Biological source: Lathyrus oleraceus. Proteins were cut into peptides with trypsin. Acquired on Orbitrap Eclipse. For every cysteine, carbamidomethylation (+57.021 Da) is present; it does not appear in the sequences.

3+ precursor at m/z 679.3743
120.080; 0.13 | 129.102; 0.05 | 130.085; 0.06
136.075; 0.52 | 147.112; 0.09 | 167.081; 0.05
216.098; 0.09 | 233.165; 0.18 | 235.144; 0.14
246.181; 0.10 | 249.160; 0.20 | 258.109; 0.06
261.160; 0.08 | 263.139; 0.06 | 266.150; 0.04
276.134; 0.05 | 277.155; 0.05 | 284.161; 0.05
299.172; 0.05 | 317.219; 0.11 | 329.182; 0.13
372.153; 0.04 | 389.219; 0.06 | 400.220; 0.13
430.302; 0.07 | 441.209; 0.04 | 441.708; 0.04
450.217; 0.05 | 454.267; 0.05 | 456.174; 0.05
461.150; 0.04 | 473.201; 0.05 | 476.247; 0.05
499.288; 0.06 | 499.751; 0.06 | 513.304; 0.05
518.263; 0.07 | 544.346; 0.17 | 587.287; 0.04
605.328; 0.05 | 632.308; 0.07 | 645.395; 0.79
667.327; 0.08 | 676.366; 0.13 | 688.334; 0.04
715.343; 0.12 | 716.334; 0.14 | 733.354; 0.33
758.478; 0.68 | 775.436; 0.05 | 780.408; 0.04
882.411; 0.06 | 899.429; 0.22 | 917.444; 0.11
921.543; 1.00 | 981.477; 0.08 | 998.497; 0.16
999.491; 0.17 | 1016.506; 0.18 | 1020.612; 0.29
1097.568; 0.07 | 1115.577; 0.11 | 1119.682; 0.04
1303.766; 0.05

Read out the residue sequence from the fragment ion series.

The precursor, m/z 679.3743 with charge state 3+, has neutral mass 2035.101 Da.

With water plus a proton (19.018) as the starting point, the y ladder from the C-terminus reads:
y1 147.112: +128.094 = K
y2 246.181: +99.069 = V
y3 317.219: +71.038 = A
y4 430.302: +113.083 = L/I
y5 544.346: +114.044 = N
y6 645.395: +101.049 = T
y7 758.478: +113.083 = L/I
y8 921.543: +163.065 = Y
y9 1020.612: +99.069 = V
y10 1119.682: +99.070 = V
y12 1303.766: +184.084 = a gap (could be P + S, in either order)
Step from the last y ion to MH+: 732.34 = a gap, not read here

The b ladder begins at 1.007 (a proton) and is read from the N-terminus:
b2 261.160: +260.153 = a gap (could be F + L/I, in either order)
b3 389.219: +128.059 = Q
b4 518.263: +129.044 = E
b5 632.308: +114.045 = N
b6 733.354: +101.046 = T
b8 917.444: +184.090 = a gap (could be P + S, in either order)
b9 1016.506: +99.062 = V
b10 1115.577: +99.071 = V

What the steps support is [gap 260.153]QENT[gap 184.090]VVYLTNLAVK; they leave the rest open. Mass does not tell L from I, so L stands for either.

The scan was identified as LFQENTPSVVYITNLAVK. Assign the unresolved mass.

LF weighs 260.152, for the gap of 260.153.
PS weighs 184.085, for the gap of 184.090.
Calculated mass 2035.099 Da; observed 2035.101 Da.

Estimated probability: 99%
Ion assignments: immonium F (120.08), y1-H2O (129.10), y1-NH3 (130.09), immonium Y (136.08), y1 (147.11), NT internal (216.10), a2 (233.17), VY-CO internal (235.14), y2 (246.18), YI-CO internal (249.16), QE internal (258.11), b2 (261.16), VY internal (263.14), PSV-H2O internal (266.15), FQ internal (276.13), YI internal (277.16), PSV internal (284.16), NLA internal (299.17), y3 (317.22), ITN internal (329.18), QEN internal (372.15), b3 (389.22), TNLA internal (400.22), y4 (430.30), QENT internal (473.20), b4 (518.26), y5 (544.35), b5 (632.31), y6 (645.40), b6-H2O (715.34), b6-NH3 (716.33), b6 (733.35), y7 (758.48), b8-H2O (899.43), b8 (917.44), y8 (921.54), b9-H2O (998.50), b9 (1016.51), y9 (1020.61), b10-H2O (1097.57), b10 (1115.58), y10 (1119.68), y12 (1303.77)